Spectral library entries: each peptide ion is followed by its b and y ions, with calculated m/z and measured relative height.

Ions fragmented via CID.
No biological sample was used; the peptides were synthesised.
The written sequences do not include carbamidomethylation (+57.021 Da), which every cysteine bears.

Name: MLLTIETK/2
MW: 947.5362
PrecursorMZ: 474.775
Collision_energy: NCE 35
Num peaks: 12
245.13 35 b(2)
248.16 5 y(2)
352.71 2 y(6)^2
358.22 10 b(3)
377.20 3 y(3)
459.26 4 b(4)
490.29 7 y(4)
572.35 1 b(5)
591.33 31 y(5)
701.39 3 b(6)
704.42 100 y(6)
817.50 15 y(7)

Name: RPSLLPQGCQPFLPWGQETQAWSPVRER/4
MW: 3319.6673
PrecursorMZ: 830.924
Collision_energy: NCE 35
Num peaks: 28
396.74 1 b(7)^2
425.25 2 b(8)^2
454.28 2 b(4)
460.26 2 y(3)
505.27 4 b(9)^2
567.36 20 b(5)
569.30 22 b(10)^2
609.64 12 y(15)^3
617.82 2 b(11)^2
647.33 3 y(16)^3
691.36 7 b(12)^2
728.70 41 y(18)^3
747.90 38 b(13)^2
771.39 4 y(19)^3
772.38 4 y(13)^2
792.47 7 b(7)
849.49 4 b(8)
865.42 2 y(14)^2
913.95 80 y(15)^2
918.78 22 y(23)^3
956.47 3 y(24)^3
970.49 11 y(16)^2
1009.52 4 b(9)
1044.03 6 y(17)^2
1092.55 100 y(18)^2
1137.58 10 b(10)
1156.58 6 y(19)^2
1265.11 3 y(21)^2

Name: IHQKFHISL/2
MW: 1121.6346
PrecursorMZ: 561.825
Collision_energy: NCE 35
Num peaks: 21
219.13 5 y(2)
235.14 2 y(4)^2
251.15 53 b(2)
254.16 1 b(4)^2
327.69 2 b(5)^2
332.22 4 y(3)
379.21 13 b(3)
396.22 18 b(6)^2
436.75 2 y(7)^2
452.76 100 b(7)^2
469.28 10 y(4)
496.28 83 b(8)^2
505.28 89 y(8)^2
507.30 8 b(4)
616.35 7 y(5)
654.37 16 b(5)
744.44 15 y(6)
791.43 14 b(6)
872.50 54 y(7)
904.52 7 b(7)
991.55 3 b(8)

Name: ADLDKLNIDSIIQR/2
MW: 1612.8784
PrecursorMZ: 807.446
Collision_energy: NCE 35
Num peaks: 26
300.16 2 b(3)
303.18 5 y(2)
415.18 11 b(4)
416.26 14 y(3)
529.35 6 y(4)
543.28 9 b(5)
599.82 1 b(11)^2
600.36 45 y(10)^2
616.38 71 y(5)
656.36 33 b(6)
657.87 17 y(11)^2
714.41 81 y(12)^2
731.40 57 y(6)
770.40 12 b(7)
771.93 5 y(13)^2
844.49 26 y(7)
883.49 20 b(8)
958.53 100 y(8)
998.52 32 b(9)
1071.62 76 y(9)
1085.55 3 b(10)
1198.63 8 b(11)
1199.71 10 y(10)
1311.72 4 b(12)
1314.74 4 y(11)
1439.77 4 b(13)

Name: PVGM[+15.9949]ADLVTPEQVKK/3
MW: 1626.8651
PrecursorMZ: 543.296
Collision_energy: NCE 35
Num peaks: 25
197.13 6 b(2)
254.15 1 b(3)
275.21 2 y(2)
316.19 1 y(5)^2
364.72 36 y(6)^2
374.28 1 y(3)
401.19 4 b(4)
415.24 36 y(7)^2
464.78 5 y(8)^2
472.22 5 b(5)
502.33 3 y(4)
521.32 19 y(9)^2
578.83 2 y(10)^2
587.25 24 b(6)
614.35 4 y(11)^2
631.38 4 y(5)
687.87 3 y(12)^2
700.33 32 b(7)
716.38 100 y(13)^2
728.43 67 y(6)
765.91 22 y(14)^2
799.40 26 b(8)
829.48 38 y(7)
900.45 9 b(9)
928.55 5 y(8)

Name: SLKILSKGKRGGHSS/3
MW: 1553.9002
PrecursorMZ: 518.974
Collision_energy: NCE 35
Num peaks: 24
193.08 5 y(2)
201.12 4 b(2)
329.22 5 b(3)
330.14 2 y(3)
393.20 8 y(8)^2
414.27 1 b(8)^2
442.30 20 b(4)
444.18 2 y(5)
457.25 9 y(9)^2
478.32 38 b(9)^2
500.77 20 y(10)^2
555.39 5 b(5)
556.37 4 b(10)^2
557.31 54 y(11)^2
600.28 2 y(6)
613.85 65 y(12)^2
642.42 5 b(6)
677.90 100 y(13)^2
681.92 69 b(13)^2
725.44 6 b(14)^2
728.38 5 y(7)
734.44 5 y(14)^2
770.51 4 b(7)
785.40 8 y(8)

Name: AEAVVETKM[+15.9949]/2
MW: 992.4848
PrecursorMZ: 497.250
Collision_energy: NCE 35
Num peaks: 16
166.05 17 y(1)
201.09 23 b(2)
272.12 33 b(3)
294.15 7 y(2)
371.19 44 b(4)
395.20 16 y(3)
397.21 6 y(7)^2
461.73 2 y(8)^2
470.26 27 b(5)
524.24 44 y(4)
599.30 10 b(6)
623.31 100 y(5)
700.35 10 b(7)
722.38 22 y(6)
793.41 37 y(7)
828.45 43 b(8)